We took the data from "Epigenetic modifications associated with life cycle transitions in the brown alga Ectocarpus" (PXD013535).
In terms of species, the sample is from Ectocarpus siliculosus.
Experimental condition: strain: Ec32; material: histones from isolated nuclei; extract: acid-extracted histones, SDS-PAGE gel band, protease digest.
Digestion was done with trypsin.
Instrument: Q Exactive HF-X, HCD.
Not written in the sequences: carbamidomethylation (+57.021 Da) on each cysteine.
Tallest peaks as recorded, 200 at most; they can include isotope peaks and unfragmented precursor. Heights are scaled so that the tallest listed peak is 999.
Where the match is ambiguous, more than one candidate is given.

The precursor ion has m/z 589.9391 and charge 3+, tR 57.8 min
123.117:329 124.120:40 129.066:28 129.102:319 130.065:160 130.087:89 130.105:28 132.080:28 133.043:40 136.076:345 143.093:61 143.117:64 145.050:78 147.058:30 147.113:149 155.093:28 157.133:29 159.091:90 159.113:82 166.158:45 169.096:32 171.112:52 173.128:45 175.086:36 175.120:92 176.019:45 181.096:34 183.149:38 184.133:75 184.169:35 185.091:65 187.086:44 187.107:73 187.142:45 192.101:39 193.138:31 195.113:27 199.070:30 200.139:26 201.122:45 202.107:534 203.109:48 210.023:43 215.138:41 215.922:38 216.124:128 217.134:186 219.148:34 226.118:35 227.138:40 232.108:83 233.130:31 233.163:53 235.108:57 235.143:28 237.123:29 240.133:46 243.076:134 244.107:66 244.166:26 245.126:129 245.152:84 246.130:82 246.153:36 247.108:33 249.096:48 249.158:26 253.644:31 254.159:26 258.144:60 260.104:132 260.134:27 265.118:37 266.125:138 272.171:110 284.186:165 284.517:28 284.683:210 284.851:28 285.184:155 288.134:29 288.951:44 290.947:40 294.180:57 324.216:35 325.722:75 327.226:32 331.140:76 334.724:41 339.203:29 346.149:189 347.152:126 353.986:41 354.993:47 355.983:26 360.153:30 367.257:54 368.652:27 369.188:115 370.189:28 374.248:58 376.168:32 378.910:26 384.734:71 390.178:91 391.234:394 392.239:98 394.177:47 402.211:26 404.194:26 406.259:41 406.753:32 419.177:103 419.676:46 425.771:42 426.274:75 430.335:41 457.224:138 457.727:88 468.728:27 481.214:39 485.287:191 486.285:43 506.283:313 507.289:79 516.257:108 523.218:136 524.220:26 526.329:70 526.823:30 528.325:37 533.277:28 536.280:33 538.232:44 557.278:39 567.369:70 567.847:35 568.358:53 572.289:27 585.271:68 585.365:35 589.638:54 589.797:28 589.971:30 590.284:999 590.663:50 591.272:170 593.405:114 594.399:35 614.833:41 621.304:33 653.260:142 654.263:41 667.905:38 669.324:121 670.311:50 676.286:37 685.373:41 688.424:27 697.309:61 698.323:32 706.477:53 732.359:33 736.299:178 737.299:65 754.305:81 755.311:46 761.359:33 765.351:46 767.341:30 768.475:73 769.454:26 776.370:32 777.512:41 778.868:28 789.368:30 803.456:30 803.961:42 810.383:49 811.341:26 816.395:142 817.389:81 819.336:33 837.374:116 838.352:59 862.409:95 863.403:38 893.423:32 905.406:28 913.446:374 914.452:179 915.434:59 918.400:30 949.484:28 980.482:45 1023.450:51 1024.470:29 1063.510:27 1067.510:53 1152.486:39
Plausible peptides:
#1 HQQSGDTTPFYDPFK [99%]
Chemical formula: C80H110N20O26
Matched intensity: 26%
Backbone bonds with an ion: 12 of 14
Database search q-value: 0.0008
Taxon: Ectocarpus siliculosus
Residues whose order the peaks leave open: H1-Q2, Y11-D12
Ion assignments: 147.113 y1, 294.180 y2, 391.234 y3, 669.324 y5, 816.395 y6, 913.446 y7, 457.224 y7++, 266.125 b2, 394.177 b3, 481.214 b4, 538.232 b5, 653.260 b6, 754.305 b7, 811.341 b14++, 129.102 y1-H2O, 130.087 y1-NH3, 249.096 b2-NH3, 376.168 b3-H2O, 232.108 b4-H2O++, 736.299 b7-H2O, 368.652 b7-H2O++, 419.177 b8-H2O++, 360.153 int(DPF), 523.218 int(PFYD), 767.341 int(PFYDPF), 136.076 imm Y, 130.105 y1-H2O iso1, 392.239 y3 iso1, 419.676 b8-H2O++ iso1, 457.727 y7++ iso1, 524.220 int(PFYD) iso1, 654.263 b6 iso1, 737.299 b7-H2O iso1, 755.311 b7 iso1, 914.452 y7 iso1